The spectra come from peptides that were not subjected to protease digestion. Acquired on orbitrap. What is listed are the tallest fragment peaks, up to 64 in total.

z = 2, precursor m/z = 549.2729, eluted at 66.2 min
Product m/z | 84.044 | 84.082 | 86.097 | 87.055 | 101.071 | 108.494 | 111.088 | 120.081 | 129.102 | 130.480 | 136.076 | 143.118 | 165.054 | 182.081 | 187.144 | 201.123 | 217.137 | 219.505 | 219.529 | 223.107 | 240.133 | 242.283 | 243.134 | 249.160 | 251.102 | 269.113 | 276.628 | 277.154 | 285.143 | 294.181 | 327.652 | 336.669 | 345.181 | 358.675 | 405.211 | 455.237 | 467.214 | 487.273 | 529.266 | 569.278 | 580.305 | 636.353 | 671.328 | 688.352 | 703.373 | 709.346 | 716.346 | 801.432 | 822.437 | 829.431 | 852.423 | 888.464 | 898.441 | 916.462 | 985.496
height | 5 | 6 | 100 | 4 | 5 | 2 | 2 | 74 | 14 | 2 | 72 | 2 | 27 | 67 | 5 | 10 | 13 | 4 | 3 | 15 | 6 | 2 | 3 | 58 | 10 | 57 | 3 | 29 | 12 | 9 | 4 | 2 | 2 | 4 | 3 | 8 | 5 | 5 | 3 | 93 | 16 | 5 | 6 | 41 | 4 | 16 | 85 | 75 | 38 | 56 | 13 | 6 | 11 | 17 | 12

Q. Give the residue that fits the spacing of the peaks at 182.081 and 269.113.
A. A difference of 87.032 is observed; it matches serine (S), residue mass 87.032.

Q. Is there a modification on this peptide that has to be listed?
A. No.

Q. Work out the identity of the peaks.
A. 86.097 -> Imm-L/I, 569.278 -> b5, 716.346 -> b6, 801.432 -> a7, 120.081 -> Imm-F, 136.076 -> Imm-Y, 182.081 -> y1, 269.113 -> y2, 829.431 -> b7, 688.352 -> a6, 916.462 -> b8, 285.143 -> b5++, 251.102 -> y2-H2O, 201.123 -> internal-LS, 455.237 -> b4, 888.464 -> a8, 87.055 -> Imm-N, 358.675 -> b6++, 276.628 -> b5-NH3++, 529.266 -> y4

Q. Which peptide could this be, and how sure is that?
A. RSPNNFLSY - confident, 99%